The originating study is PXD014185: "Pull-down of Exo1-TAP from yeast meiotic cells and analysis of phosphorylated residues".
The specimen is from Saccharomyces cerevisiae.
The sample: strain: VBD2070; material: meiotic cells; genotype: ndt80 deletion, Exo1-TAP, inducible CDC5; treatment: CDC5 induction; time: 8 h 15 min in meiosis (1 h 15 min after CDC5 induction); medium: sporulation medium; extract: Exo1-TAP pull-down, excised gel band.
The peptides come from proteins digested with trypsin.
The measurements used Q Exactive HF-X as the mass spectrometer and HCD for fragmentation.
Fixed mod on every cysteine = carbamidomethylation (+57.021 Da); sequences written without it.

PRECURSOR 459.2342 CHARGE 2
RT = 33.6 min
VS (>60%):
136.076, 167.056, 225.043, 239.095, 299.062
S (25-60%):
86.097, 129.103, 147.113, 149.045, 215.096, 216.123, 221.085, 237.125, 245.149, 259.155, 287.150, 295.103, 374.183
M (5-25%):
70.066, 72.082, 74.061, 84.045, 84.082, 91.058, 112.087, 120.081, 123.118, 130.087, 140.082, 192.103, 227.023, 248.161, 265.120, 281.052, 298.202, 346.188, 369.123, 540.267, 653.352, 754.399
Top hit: YTLYETK
Certainty: 99%
Chemical formula: C43H64N8O14 | Explained intensity: 30% | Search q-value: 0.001 | Protein match: Polyphosphoinositide phosphatase (FIG4, P42837) | Protein positions: 33-39 | Neutral mass: 916.454 Da | Stretches of unproven order: Y4-E5
Assignments: 147.113 (y1), 248.161 (y2), 540.267 (y4), 653.352 (y5), 754.399 (y6), 265.120 (b2), 129.103 (y1-H2O), 130.087 (y1-NH3), 237.125 (a2), 74.061 (imm(T)), 84.045 (imm(E-H2O)), 84.082 (imm(K-NH3)), 86.097 (imm(L/I)), 136.076 (imm(Y))